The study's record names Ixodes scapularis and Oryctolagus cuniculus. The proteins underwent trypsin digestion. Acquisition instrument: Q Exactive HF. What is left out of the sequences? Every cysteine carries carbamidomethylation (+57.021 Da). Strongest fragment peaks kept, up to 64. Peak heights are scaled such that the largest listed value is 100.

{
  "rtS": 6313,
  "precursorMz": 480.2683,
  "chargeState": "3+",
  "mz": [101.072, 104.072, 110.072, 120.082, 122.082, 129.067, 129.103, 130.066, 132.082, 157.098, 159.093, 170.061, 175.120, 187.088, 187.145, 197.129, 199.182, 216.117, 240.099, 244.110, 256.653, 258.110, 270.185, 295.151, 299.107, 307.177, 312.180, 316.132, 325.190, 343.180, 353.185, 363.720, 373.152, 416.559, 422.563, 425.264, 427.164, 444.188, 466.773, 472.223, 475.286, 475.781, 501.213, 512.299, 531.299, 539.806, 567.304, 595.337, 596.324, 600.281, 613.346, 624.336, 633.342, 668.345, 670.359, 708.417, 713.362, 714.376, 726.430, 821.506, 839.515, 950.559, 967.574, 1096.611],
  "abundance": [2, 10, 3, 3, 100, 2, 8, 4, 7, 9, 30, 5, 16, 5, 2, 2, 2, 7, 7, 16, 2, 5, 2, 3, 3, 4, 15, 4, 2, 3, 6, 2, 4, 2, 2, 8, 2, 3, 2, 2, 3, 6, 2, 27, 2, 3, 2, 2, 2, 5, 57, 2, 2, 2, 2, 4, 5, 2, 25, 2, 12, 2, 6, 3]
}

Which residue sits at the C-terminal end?
That is arginine (R).

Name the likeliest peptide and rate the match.
VGWEQLLTSIHR
Certainty: 0.99

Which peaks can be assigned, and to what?
imm Q (101.072); imm H (110.072); a2 (129.103); b2 (157.098); imm W (159.093); y1 (175.120); internal EQ-18 (240.099); internal GW (244.110); y4^2 (256.653); internal EQ (258.110); y2-17 (295.151); y5^2 (307.177); y2 (312.180); internal WE (316.132); b3 (343.180); y6^2 (363.720); internal GWE (373.152); y3 (425.264); internal WEQ (444.188); b4 (472.223); y8-18^2 (475.286); y8-17^2 (475.781); internal GWEQ (501.213); y4 (512.299); y9-18^2 (539.806); y5-18 (595.337); y5-17 (596.324); b5 (600.281); y5 (613.346); b11-17^2 (624.336); y10-17^2 (633.342); y11^2 (670.359); y6-18 (708.417); b6 (713.362); y6 (726.430); y7-18 (821.506); y7 (839.515); y8 (967.574); y9 (1096.611)

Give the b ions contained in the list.
b2, b3, b4, b5 and b6.

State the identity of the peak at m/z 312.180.
The peak at m/z 312.180 is assigned to y2, which represents the last 2 residues (HR), charge 1+.

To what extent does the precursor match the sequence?
The expected m/z is 480.2649, making the error +7.1 ppm.

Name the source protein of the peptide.
F-actin cross-linking protein (A0A4D5RZ81, Ixodes scapularis), residues 714 to 725; the same sequence is also encoded elsewhere (other genes: 1).